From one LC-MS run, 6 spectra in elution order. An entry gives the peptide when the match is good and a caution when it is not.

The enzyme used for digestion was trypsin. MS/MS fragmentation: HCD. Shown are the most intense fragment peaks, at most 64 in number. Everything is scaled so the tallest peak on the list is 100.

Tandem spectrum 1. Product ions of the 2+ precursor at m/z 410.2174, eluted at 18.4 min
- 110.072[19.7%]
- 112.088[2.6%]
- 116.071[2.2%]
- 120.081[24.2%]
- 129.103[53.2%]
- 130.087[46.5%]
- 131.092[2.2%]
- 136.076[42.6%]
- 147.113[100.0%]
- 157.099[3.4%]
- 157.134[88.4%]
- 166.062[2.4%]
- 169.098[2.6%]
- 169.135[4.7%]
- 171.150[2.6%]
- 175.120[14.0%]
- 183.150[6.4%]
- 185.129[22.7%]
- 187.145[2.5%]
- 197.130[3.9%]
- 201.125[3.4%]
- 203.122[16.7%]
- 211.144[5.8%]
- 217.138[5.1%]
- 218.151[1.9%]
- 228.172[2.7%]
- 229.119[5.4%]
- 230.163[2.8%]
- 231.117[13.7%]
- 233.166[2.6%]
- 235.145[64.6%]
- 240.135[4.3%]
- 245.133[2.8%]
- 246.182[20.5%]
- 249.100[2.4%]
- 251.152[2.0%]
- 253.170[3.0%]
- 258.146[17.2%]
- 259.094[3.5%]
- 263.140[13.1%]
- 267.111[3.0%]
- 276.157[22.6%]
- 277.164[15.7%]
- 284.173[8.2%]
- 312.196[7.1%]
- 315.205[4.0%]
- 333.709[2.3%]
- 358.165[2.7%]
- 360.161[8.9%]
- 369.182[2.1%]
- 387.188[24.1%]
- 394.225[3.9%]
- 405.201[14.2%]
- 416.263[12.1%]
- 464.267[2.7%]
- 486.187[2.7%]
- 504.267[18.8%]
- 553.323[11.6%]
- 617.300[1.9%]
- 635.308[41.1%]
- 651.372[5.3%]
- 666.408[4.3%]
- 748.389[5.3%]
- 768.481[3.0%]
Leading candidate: ALMVEEK
Match probability: 98%
PTMs: none
Matched intensity: 60%
Labelled peaks:
m/z 147.113: y1
m/z 157.134: a2
m/z 129.103: y1-H2O
m/z 130.087: y1-NH3
m/z 635.308: y5
m/z 387.188: y3-H2O
m/z 185.129: b2
m/z 276.157: y2
m/z 504.267: y4
m/z 258.146: y2-H2O
m/z 203.122: int. MV-CO
m/z 405.201: y3
m/z 231.117: int. MV
m/z 360.161: int. MVE
m/z 229.119: int. VE
m/z 748.389: y6
m/z 217.138: int. LM-CO
m/z 259.094: int. EE
m/z 201.125: int. VE-CO
m/z 245.133: int. LM
m/z 358.165: int. VEE
m/z 131.092: y1-NH3+i
m/z 617.300: y5-H2O

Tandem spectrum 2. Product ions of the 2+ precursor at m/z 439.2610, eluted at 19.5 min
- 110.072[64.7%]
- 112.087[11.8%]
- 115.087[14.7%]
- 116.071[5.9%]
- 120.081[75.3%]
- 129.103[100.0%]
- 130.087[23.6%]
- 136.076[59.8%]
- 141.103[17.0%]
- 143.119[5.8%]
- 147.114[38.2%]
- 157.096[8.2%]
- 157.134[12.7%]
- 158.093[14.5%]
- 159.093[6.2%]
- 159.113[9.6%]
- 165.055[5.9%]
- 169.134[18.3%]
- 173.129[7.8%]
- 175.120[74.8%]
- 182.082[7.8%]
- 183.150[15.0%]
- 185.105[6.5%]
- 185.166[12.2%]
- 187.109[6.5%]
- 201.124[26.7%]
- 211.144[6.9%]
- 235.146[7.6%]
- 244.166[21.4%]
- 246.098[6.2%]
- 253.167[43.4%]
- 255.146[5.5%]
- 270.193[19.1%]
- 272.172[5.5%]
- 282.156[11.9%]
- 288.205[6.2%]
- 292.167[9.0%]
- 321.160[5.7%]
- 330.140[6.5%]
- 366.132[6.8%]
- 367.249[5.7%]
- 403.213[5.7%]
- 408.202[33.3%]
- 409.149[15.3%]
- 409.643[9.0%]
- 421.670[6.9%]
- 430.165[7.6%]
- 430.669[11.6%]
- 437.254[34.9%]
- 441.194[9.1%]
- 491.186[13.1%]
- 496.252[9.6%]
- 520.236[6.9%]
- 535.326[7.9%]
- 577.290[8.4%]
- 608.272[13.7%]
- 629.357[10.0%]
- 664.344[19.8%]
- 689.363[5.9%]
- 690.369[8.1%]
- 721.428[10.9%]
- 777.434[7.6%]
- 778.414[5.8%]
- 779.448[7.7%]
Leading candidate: GVSVYKPK
Match probability: 40%
Alternatives: anything else - 60%
Labelled peaks:
m/z 129.103: a2
m/z 136.076: Imm-Y
m/z 147.114: y1
m/z 130.087: y1-NH3
m/z 244.166: y2
m/z 721.428: y6
m/z 157.096: b2
m/z 535.326: y4

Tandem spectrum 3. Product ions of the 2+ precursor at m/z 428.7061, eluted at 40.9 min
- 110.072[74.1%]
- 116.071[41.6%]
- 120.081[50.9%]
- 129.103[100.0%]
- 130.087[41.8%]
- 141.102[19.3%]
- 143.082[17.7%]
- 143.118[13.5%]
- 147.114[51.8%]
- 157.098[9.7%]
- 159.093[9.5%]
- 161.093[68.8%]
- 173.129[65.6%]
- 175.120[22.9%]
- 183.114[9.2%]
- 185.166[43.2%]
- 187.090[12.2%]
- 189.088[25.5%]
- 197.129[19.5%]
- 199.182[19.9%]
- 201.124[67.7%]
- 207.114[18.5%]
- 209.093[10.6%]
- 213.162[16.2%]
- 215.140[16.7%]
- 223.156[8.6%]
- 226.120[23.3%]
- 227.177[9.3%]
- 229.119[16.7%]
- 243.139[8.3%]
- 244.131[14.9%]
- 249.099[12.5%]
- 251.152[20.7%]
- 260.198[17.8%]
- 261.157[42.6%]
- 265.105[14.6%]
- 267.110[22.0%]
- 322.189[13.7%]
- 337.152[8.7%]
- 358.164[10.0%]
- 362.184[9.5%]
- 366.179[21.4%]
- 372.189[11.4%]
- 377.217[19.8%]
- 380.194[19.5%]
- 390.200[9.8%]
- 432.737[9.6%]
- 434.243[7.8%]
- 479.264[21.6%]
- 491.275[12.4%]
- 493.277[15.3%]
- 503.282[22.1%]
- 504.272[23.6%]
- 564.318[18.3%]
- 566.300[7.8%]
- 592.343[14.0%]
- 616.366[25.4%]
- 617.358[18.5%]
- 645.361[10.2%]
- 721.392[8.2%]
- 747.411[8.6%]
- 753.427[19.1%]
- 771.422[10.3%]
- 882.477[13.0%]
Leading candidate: no peptide assigned

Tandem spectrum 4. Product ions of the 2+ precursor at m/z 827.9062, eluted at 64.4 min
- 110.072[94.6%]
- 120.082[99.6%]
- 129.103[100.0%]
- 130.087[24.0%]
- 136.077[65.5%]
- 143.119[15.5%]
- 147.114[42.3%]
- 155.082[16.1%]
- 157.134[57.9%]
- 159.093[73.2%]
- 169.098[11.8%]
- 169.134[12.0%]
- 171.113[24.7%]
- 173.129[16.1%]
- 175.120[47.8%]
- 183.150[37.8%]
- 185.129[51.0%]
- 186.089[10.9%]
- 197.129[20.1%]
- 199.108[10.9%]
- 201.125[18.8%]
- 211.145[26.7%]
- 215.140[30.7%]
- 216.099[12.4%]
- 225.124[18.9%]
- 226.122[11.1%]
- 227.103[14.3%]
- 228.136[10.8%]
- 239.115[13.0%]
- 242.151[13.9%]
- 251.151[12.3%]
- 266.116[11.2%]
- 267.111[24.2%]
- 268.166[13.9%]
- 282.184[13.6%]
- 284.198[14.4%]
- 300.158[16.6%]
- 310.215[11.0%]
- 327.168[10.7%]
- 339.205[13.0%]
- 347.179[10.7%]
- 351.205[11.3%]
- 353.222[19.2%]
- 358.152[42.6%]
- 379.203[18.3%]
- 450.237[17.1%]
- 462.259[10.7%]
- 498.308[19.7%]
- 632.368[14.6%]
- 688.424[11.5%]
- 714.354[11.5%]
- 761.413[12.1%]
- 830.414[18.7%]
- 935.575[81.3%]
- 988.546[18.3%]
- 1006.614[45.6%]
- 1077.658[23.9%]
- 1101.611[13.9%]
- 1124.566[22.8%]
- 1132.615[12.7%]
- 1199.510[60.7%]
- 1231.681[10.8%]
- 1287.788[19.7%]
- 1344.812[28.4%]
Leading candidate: none found

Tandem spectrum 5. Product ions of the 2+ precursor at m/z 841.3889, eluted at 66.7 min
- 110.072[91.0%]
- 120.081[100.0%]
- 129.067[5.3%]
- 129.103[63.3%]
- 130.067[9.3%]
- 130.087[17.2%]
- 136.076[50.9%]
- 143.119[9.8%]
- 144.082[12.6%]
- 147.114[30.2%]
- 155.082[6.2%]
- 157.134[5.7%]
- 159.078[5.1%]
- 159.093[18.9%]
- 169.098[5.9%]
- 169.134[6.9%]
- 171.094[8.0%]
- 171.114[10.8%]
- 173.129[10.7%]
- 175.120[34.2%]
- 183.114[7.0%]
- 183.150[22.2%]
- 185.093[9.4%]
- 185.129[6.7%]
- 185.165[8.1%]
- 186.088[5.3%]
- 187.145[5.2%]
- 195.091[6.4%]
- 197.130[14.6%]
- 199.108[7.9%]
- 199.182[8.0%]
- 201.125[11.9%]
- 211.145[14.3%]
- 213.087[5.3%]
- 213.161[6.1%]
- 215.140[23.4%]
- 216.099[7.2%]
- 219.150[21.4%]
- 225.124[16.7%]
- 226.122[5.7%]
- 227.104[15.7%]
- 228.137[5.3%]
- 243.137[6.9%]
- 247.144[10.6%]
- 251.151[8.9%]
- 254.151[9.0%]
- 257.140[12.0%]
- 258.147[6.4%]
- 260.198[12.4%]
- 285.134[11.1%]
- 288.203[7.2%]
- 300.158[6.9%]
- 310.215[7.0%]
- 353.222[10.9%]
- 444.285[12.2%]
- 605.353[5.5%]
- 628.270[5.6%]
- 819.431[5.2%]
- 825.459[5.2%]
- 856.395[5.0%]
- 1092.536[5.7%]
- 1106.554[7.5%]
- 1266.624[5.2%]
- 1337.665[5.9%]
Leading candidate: not identified

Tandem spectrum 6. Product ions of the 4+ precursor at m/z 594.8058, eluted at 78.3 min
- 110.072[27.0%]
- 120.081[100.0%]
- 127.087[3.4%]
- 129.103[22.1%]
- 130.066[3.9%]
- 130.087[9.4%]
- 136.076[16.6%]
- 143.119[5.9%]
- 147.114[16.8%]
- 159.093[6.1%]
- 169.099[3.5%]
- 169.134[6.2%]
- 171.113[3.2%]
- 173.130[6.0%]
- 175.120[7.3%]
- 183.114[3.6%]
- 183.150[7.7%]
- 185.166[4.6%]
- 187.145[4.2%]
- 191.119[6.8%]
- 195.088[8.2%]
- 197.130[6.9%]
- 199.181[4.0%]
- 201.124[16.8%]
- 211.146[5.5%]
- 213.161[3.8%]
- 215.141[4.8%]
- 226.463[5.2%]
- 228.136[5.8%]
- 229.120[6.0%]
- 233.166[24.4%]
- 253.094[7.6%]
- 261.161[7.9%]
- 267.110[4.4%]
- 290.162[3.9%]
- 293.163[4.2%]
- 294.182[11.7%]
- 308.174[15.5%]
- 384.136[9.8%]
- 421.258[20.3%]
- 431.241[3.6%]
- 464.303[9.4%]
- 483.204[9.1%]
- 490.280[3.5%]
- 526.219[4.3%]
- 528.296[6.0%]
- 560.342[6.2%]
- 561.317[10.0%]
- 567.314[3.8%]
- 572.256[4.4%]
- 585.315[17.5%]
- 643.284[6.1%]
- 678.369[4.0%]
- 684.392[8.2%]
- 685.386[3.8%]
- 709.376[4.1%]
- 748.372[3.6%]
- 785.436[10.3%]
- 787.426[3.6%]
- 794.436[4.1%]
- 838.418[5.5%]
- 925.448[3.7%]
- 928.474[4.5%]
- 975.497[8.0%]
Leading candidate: no peptide assigned